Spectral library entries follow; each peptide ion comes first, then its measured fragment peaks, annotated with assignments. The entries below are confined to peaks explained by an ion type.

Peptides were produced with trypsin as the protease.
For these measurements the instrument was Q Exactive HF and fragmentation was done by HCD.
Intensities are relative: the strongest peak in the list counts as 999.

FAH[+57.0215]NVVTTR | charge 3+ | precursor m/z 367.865
120.081,928 = imm F
158.092,112 = y1-NH3
175.119,453 = y1
259.140,101 = y2-NH3
276.168,128 = y2
359.202,46 = y3-H2O
377.214,999 = y3
380.165,66 = int. AH[+57.0215]N
413.193,138 = b3
442.239,103 = y7++
476.282,240 = y4
477.762,63 = y8++
499.240,85 = a4
527.236,283 = b4
575.355,53 = y5
598.310,92 = a5
626.303,195 = b5
689.397,136 = y6
Confidence: 0.85